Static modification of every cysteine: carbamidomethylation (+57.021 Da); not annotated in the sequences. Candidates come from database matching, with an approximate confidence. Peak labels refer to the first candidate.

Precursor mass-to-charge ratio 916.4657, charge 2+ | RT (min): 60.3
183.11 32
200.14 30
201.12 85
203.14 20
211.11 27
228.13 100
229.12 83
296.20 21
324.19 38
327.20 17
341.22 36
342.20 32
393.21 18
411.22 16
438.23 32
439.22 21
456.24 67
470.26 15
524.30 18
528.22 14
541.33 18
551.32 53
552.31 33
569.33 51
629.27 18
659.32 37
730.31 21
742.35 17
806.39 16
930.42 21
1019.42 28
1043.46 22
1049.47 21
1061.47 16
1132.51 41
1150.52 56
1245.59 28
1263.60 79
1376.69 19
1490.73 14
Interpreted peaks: 203.14 is y2 +AL, 659.32 is y6, 806.39 is y7 +F, 1049.47 is y9 +NE, 1150.52 is y10 +T, 1263.60 is y11 +L, 1376.69 is y12 +I, 1490.73 is y13 +N, 229.12 is b2 +EV, 342.20 is b3 +L, 456.24 is b4 +N, 569.33 is b5 +I, 1132.51 is y10-H2O, 1245.59 is y11-H2O, 211.11 is b2-H2O, 324.19 is b3-H2O, 438.23 is b4-H2O, 439.22 is b4-NH3, 551.32 is b5-H2O, 552.31 is b5-NH3, 201.12 is a2, 541.33 is a5, 200.14 is LN-CO internal, 228.13 is LN internal, 327.20 is VLN internal, 341.22 is LNI internal, 528.22 is NEFH internal
Sequence: EVLNILTNEFHTSMAL
Certainty: very strong
Elemental formula: C81H130N20O26S
Error: -0.9 ppm
Matched intensity: 80%
Source protein: 2-Hydroxyacid oxidase 2 (HAO2, Q9NYQ3)
Protein positions: 317-332
Organism: Homo sapiens
Order not fixed by the main ion series: E1-V2, N8-E9, H11-M14, A15-L16

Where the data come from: The sample under study is from Homo sapiens. The data were collected using HCD fragmentation.